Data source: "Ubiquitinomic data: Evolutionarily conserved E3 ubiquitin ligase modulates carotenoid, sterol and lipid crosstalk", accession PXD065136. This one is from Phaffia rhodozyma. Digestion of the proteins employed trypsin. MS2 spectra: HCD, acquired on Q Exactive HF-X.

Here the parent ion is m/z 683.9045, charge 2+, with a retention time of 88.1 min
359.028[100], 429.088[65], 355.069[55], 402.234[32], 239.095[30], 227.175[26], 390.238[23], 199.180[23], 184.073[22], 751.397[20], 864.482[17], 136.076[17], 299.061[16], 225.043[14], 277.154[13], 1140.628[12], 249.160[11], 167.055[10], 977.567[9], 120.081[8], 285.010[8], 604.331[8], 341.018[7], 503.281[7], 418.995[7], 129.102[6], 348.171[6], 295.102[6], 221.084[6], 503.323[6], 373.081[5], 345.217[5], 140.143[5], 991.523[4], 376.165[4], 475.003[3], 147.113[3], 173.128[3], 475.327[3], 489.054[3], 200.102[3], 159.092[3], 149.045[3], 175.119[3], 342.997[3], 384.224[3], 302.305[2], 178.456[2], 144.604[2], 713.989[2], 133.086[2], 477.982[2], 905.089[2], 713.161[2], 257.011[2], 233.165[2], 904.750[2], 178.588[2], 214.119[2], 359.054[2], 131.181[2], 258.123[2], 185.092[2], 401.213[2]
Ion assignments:
ion	m/z
y1+	147.11
y4+	402.23
y5+	503.28
y6+	604.33
y7+	751.40
y8+	864.48
y9+	977.57
y10+	1140.63
b2+	227.18
b3+	390.24
b4+	503.32
y1-H2O+	129.10
y4-H2O+	384.22
a2+	199.18
a4+	475.33
imm(F)	120.08
imm(Y)	136.08
Plausible peptides:
#1 ILYLLFTTPGTK, probability 99%
Mods: none; Molecular formula: C67H107N13O17; Bonds covered: 8 of 11; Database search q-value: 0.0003